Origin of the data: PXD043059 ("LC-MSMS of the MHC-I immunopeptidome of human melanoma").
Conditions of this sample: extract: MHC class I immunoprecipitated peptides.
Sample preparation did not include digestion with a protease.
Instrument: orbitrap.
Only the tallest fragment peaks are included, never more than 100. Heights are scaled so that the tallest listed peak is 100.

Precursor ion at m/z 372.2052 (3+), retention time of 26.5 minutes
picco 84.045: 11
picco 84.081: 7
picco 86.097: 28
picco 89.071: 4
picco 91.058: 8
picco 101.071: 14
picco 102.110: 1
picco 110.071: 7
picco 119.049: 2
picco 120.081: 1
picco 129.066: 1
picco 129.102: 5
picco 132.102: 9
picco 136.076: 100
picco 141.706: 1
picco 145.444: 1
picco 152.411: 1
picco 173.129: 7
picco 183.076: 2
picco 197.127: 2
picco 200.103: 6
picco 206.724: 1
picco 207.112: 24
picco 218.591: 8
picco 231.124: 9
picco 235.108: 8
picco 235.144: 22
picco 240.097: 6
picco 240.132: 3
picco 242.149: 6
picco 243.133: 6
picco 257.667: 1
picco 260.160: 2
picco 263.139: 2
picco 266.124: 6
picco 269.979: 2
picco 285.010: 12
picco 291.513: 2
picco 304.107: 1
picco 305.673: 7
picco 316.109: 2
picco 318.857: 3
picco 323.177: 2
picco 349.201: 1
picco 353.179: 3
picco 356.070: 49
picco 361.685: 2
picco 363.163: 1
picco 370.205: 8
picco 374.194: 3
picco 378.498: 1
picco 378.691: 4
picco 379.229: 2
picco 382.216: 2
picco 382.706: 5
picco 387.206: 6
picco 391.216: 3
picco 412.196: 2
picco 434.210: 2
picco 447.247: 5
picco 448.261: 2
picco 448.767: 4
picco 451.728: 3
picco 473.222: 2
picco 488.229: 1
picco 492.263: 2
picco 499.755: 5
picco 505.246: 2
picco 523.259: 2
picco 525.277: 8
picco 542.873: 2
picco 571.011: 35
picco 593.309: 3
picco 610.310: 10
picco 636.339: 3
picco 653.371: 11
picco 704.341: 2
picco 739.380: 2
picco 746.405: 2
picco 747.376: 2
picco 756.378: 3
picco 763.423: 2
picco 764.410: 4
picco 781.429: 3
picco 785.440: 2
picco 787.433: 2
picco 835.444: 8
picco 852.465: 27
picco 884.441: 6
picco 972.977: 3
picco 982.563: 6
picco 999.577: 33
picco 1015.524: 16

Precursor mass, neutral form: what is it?
Take the m/z, subtract 1.00728, multiply what remains by 3, and you get 1113.594 Da.

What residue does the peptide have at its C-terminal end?
The residue is leucine or isoleucine (L/I).

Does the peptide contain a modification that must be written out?
The answer is no.

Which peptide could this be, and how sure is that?
VYAQKHQQL
P(correct): 99%

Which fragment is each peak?
132.10: y1; 260.16: y2; 525.28: y4; 653.37: y5; 781.43: y6; 391.22: y6++; 852.47: y7; 1015.52: y8; 263.14: b2; 242.15: y2-H2O; 243.13: y2-NH3; 370.21: y3-H2O; 636.34: y5-NH3; 764.41: y6-NH3; 382.71: y6-NH3++; 835.44: y7-NH3; 499.76: y8-NH3++; 235.14: a2; 200.10: internal-AQ; 207.11: internal-YA-CO; 235.11: internal-YA; 266.12: internal-HQ; 363.16: internal-YAQ; 84.05: Imm-Q-NH3; 84.08: Imm-K-NH3; 86.10: Imm-L/I; 101.07: Imm-Q; 110.07: Imm-H; 136.08: Imm-Y

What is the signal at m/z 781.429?
Identity of m/z 781.429: y6 - the last 6 residues (QKHQQL), charge 1+.